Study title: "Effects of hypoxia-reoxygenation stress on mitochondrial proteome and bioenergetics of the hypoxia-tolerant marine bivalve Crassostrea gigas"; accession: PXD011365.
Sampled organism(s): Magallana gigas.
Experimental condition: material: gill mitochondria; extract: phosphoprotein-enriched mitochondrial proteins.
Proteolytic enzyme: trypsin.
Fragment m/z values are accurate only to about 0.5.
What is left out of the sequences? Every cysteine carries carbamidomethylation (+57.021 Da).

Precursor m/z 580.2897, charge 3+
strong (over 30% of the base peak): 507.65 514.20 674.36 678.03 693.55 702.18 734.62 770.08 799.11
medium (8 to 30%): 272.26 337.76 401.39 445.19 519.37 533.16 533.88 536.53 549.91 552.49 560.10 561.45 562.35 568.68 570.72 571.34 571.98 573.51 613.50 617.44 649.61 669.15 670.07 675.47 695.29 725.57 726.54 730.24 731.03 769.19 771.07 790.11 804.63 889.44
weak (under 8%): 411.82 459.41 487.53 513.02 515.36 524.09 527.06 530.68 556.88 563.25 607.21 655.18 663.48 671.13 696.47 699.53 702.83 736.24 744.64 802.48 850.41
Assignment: AAEIGGHTLSGACIEPR - very strong, 99%
Calculated monoisotopic mass: 1737.8468 Da
Share of listed intensity explained: 36%
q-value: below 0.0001
Residues the ladder does not order: E3-I4, G6-H7, T8-L9, G11-A12, E15-R17
Peak assignments: {"401.39": "y3", "514.20": "y4", "674.36": "y5", "337.76": "y5(2+)", "802.48": "y7", "889.44": "y8", "445.19": "y8(2+)", "552.49": "y10(2+)", "649.61": "y12(2+)", "678.03": "y13(2+)", "799.11": "y15(2+)", "850.41": "b9", "613.50": "b13(2+)", "272.26": "y2 or b3", "533.16": "y15(3+) or b12(2+)", "725.57": "b15-18(2+) or y14-18(2+)", "734.62": "y14(2+) or b15(2+)", "515.36": "y4 isotope", "675.47": "y5 isotope"}